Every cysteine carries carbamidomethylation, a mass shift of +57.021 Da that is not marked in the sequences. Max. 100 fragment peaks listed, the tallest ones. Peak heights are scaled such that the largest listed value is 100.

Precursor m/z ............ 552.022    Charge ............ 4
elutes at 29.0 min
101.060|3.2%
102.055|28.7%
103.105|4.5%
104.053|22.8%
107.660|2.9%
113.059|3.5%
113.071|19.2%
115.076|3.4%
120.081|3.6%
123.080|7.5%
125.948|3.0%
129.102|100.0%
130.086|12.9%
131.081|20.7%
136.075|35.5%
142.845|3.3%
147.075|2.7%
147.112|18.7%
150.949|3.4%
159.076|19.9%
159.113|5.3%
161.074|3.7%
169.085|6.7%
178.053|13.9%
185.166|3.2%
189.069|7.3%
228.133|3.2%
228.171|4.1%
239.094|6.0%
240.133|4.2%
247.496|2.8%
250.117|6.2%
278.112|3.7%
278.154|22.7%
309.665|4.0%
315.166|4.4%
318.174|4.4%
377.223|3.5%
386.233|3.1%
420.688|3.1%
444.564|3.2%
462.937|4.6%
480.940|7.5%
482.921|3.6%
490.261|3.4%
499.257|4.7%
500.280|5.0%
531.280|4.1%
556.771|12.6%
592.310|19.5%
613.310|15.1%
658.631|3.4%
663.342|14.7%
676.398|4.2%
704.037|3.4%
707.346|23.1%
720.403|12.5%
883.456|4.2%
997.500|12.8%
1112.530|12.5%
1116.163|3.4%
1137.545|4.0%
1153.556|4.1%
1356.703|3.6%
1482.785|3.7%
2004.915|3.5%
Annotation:
147.112	y1+
278.154	y2+
377.223	y3+
592.310	y5+
720.403	y6+
883.456	y7+
997.500	y8+
499.257	y8++
1112.530	y9+
556.771	y9++
613.310	y10++
707.346	y12++
159.076	b2+
386.233	b4+
500.280	b5+
663.342	b6+
129.102	y1-H2O+
130.086	y1-NH3+
490.261	y8-H2O++
240.133	b3-H2O+
131.081	a2+
161.074	internal-GM-CO
189.069	internal-GM
228.133	internal-QV
228.171	internal-VK
250.117	internal-NY-CO
278.112	internal-NY
315.166	internal-SQV
102.055	immonium E
104.053	immonium M
136.075	immonium Y
Matches:
1. ASVKNYEGMIDNYKSQVMK [99%]
Modifications: none; Formula: C95H153N25O31S2; Share of listed intensity explained: 74%; From protein: Outer dense fiber protein 2 (ODF2, Q5BJF6); Position in protein: 534-552; Observed mass: 2204.059 Da; Residues whose order the peaks leave open: A1-S2, V3-K4, G8-M9, S15-Q16

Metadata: Derived from Homo sapiens. Conditions of this sample: material: ejaculated spermatozoa. Protein digestion was performed with trypsin. Frag. method: HCD.